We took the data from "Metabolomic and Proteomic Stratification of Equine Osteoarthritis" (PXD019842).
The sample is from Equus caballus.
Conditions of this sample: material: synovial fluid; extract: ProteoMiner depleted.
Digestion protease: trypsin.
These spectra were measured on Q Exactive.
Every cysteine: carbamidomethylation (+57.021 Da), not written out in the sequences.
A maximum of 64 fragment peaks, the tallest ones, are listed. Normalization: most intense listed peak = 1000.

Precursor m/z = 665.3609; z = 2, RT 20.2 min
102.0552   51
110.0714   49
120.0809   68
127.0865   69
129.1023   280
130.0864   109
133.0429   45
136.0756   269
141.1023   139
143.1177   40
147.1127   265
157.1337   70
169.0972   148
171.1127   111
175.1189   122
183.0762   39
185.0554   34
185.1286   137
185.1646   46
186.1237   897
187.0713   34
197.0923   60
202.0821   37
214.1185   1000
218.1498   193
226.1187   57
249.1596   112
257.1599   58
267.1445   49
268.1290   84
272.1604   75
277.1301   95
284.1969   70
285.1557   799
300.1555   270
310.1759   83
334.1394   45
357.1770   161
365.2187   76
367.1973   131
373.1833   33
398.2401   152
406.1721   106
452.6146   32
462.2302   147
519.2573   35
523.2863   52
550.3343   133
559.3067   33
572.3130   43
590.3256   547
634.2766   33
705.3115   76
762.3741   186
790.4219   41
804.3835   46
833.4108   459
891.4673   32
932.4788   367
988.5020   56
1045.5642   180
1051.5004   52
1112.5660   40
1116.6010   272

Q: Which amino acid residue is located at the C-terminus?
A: The residue is lysine (K).

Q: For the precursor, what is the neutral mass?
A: In daltons, 1328.707, from (m/z − 1.00728) × 2.

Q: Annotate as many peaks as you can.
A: b2+ = 214.12, a2+ = 186.12, b3+ = 285.16, y5+ = 590.33, y8+ = 833.41, y9+ = 932.48, y1-H2O+ = 129.10, y11+ = 1116.60, y1+ = 147.11, y2+ = 218.15, y7+ = 762.37, y10+ = 1045.56, b4+ = 398.24, internal-AL = 185.13, b6-H2O+ = 550.33, internal-VA = 171.11, y1-NH3+ = 130.09, b3-NH3+ = 268.13, internal-VAL = 284.20, internal-AL-CO = 157.13, b2-NH3+ = 197.09, a3+ = 257.16, y10++ = 523.29, b3-H2O+ = 267.14, y5-H2O+ = 572.31, b11+ = 1112.57, internal-VA-CO = 143.12, internal-DA = 187.07, internal-DTR = 373.18

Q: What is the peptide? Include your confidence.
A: NVALVAGDTRDAK
Estimated probability: 99%
Not ruled out: n/a

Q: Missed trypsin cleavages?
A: Total missed: 1 (after R10).